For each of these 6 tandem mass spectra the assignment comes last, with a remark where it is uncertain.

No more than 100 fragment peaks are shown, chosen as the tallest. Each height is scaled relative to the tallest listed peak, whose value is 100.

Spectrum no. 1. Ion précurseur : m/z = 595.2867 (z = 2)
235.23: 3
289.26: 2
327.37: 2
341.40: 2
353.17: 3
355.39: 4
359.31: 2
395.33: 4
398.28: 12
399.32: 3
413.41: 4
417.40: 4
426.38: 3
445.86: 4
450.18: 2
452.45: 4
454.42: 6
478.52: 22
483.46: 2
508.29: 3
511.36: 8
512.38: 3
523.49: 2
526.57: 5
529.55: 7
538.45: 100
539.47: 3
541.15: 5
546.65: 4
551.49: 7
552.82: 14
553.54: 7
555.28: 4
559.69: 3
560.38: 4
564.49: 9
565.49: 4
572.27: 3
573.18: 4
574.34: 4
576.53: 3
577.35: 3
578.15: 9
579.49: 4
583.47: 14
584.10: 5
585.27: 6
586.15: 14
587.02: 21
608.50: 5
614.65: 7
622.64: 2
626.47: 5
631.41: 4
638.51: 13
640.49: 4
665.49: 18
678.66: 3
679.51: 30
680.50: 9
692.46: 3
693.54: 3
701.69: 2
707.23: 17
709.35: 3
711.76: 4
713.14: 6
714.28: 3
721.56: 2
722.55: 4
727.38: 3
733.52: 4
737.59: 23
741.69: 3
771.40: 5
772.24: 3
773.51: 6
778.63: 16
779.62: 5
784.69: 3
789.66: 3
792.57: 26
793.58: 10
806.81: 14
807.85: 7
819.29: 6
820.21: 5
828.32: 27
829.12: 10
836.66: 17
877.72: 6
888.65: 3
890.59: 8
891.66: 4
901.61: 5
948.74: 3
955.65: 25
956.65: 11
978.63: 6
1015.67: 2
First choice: AYYLDFQNR (confidence 0.99)
Elemental formula: C55H76N14O16
Calculated monoisotopic mass: 1188.5564 Da
Peak identities: 289.26 y2, 417.40 y3, 564.49 y4, 679.51 y5, 792.57 y6, 955.65 y7, 478.52 y7++, 235.23 b2, 398.28 b3, 511.36 b4, 626.47 b5, 773.51 b6, 901.61 b7, 1015.67 b8, 608.50 b5-H2O, 512.38 b4 iso1, 565.49 y4 iso1, 680.50 y5 iso1, 793.58 y6 iso1, 956.65 y7 iso1

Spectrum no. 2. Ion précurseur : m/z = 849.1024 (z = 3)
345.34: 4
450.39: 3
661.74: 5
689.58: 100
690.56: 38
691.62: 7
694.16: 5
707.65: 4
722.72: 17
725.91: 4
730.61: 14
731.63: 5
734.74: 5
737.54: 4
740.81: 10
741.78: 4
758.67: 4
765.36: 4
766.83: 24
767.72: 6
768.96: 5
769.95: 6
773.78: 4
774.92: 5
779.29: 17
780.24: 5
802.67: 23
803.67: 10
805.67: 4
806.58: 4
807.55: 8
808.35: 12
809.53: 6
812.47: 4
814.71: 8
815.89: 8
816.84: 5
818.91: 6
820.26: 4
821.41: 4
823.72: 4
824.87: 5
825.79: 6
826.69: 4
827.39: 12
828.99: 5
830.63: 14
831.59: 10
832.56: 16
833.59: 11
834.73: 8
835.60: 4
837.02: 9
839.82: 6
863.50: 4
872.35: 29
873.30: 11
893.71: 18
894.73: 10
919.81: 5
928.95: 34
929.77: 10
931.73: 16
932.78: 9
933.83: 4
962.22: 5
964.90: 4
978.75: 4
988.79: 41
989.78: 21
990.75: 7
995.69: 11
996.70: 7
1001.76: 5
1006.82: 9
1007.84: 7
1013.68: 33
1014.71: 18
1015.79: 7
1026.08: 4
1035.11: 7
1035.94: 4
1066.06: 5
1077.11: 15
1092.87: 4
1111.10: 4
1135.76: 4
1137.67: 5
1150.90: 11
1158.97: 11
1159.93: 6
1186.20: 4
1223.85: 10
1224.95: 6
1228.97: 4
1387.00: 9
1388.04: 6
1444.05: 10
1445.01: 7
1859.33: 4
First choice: unassigned

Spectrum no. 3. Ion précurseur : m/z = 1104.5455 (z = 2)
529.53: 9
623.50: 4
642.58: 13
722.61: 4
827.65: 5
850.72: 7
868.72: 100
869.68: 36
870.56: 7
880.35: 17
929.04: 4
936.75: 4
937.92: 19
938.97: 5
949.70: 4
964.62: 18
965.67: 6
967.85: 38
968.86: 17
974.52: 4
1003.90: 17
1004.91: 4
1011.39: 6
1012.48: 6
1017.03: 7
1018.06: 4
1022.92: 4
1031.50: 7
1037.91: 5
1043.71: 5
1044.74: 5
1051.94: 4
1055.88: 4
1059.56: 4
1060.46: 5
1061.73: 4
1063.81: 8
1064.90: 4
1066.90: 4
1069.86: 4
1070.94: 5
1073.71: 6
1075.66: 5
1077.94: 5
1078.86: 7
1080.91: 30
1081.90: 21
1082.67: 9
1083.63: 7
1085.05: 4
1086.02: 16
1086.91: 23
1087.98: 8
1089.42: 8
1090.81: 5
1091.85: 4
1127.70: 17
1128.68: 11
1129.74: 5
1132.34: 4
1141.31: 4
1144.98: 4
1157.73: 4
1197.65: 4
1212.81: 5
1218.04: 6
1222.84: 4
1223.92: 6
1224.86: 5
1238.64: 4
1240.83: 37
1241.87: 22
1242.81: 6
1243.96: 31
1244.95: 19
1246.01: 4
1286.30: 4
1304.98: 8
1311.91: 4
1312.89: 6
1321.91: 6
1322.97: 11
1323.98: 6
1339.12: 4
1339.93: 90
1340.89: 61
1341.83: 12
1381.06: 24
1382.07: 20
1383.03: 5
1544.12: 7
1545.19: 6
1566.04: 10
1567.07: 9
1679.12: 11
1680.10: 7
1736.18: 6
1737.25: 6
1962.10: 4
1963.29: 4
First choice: WFDTNYHYIVPELGPEVK isolated at M+1 (confidence 0.95)
Elemental formula: C106H147N23O29
Calculated monoisotopic mass: 2206.0735 Da
Peak identities: 529.53 y5, 642.58 y6, 868.72 y8, 967.85 y9, 1080.91 y10, 1243.96 y11, 1381.06 y12, 1544.12 y13, 880.35 y15++, 937.92 y16++, 1011.39 y17++, 827.65 b6, 964.62 b7, 1127.70 b8, 1240.83 b9, 1339.93 b10, 1566.04 b12, 1679.12 b13, 1736.18 b14, 1962.10 b16, 850.72 y8-H2O, 949.70 y9-H2O, 1063.81 y10-NH3, 1222.84 b9-H2O, 1321.91 b10-H2O, 1322.97 b10-NH3, 936.75 a7, 1212.81 a9, 1311.91 a10, 869.68 y8 iso1, 965.67 b7 iso1, 968.86 y9 iso1, 1064.90 y10-NH3 iso1, 1081.90 y10 iso1, 1128.68 b8 iso1, 1241.87 b9 iso1, 1244.95 y11 iso1, 1323.98 b10-NH3 iso1, 1340.89 b10 iso1, 1382.07 y12 iso1, 1545.19 y13 iso1, 1567.07 b12 iso1, 1680.10 b13 iso1, 1737.25 b14 iso1, 1963.29 b16 iso1

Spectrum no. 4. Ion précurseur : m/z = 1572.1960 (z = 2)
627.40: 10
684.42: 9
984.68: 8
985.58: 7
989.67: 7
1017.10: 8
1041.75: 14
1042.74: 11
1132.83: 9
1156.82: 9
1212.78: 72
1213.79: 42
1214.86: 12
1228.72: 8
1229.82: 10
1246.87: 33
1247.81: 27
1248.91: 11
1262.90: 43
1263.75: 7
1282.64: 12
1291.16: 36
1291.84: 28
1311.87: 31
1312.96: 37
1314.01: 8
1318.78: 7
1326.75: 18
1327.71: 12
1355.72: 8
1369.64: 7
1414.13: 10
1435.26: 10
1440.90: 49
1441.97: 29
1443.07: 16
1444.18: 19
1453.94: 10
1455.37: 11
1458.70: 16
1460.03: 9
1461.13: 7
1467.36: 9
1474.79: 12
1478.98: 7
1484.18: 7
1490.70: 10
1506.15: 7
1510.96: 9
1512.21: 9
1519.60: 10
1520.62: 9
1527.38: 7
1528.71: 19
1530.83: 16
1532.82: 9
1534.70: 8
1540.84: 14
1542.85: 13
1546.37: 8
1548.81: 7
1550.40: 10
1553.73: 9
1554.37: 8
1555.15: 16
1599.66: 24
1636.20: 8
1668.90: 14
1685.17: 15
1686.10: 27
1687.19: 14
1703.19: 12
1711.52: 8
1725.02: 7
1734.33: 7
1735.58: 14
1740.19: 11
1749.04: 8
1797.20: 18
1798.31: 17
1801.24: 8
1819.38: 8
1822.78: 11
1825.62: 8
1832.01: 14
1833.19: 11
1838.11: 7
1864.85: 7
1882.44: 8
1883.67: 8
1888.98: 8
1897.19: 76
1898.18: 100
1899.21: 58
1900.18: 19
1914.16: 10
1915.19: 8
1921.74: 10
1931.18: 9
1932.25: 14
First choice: WASFAGPGGWNDPDMLEVGNGGMTIDEYR isolated at M+1 (confidence 0.55); alternatively WASFAGPGGWNDPDMLEVGN(+0.98)GGMTIDEYR (confidence 0.25); alternatively WASFAGPGGWN(+0.98)DPDMLEVGNGGMTIDEYR (confidence 0.10)
Peak identities (first sequence): 984.68 y8, 1041.75 y9, 1212.78 y11, 1311.87 y12, 1440.90 y13, 1897.19 y17, 1156.82 y20++, 1478.98 y28++, 1246.87 b12, 1458.70 b14, 1832.01 b17, 1931.18 b18, 1228.72 b12-H2O, 1229.82 b12-NH3, 1326.75 b13-NH3, 989.67 a10, 1042.74 y9 iso1, 1213.79 y11 iso1, 1247.81 b12 iso1, 1327.71 b13-NH3 iso1, 1441.97 y13 iso1, 1833.19 b17 iso1, 1898.18 y17 iso1

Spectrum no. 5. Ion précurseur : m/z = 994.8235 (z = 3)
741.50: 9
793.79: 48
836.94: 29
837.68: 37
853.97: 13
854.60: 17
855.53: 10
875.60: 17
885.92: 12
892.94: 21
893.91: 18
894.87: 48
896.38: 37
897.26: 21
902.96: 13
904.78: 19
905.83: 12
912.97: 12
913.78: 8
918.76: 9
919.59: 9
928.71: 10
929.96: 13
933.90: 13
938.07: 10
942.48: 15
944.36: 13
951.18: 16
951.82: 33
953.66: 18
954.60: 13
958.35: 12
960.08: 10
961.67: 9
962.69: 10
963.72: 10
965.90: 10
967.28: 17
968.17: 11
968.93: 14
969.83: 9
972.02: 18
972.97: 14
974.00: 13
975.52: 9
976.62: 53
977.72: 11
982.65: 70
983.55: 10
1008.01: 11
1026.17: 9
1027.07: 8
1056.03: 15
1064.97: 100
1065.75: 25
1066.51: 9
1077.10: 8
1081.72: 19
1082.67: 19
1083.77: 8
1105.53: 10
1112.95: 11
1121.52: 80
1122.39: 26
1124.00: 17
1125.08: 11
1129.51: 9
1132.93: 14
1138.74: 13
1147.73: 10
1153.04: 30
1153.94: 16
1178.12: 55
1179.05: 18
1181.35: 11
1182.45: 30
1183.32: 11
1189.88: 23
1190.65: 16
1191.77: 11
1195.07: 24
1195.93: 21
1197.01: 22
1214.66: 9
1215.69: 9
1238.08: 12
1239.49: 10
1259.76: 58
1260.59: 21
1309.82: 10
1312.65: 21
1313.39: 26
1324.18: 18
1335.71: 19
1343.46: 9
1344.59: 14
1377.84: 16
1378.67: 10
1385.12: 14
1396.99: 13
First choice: none found

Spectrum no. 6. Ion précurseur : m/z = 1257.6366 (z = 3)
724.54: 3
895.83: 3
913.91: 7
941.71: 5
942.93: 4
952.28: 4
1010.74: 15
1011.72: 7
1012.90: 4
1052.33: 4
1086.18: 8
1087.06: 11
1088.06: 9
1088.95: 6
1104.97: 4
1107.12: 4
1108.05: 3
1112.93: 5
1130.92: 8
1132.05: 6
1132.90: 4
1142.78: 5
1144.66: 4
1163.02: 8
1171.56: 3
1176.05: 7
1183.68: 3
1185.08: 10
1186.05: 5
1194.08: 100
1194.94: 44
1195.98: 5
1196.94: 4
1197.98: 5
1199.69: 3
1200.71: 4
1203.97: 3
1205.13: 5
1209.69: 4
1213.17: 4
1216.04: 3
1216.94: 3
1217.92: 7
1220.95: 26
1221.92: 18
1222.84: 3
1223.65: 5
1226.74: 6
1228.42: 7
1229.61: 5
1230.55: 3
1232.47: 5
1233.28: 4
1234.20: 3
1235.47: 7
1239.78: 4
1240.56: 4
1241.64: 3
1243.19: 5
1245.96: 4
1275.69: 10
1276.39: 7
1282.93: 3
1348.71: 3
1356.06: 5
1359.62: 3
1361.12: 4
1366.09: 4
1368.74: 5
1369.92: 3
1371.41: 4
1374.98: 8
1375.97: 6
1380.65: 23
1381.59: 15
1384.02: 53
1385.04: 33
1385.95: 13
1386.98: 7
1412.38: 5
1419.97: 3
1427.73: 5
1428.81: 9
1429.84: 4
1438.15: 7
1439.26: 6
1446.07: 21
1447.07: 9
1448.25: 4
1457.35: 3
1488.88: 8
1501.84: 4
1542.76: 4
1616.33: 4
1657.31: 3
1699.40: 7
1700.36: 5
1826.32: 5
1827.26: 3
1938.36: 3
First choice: IAGGPLGEVTDPIYPGGSFDPLGLAEDPEAFAELKVK isolated at M+1 (confidence 0.90)
Elemental formula: C173H265N39O55
Calculated monoisotopic mass: 3768.9138 Da
Peak identities: 1194.08 y23++, 1275.69 y24++, 1380.65 y26++, 1488.88 y28++, 895.83 b10, 1010.74 b11, 1220.95 b13, 1384.02 b14, 1011.72 b11 iso1, 1221.92 b13 iso1, 1385.04 b14 iso1

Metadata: Taxon: Selaginella moellendorffii. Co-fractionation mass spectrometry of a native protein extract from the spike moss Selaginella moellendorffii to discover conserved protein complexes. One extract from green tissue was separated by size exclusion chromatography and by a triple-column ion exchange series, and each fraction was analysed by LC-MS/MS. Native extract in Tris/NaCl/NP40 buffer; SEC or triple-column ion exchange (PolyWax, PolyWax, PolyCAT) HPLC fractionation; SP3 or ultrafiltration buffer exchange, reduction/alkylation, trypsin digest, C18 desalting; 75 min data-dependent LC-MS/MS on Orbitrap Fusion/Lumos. Digested with trypsin. Data acquired on Orbitrap Fusion Lumos. Fragment tolerance: 0.5 m/z.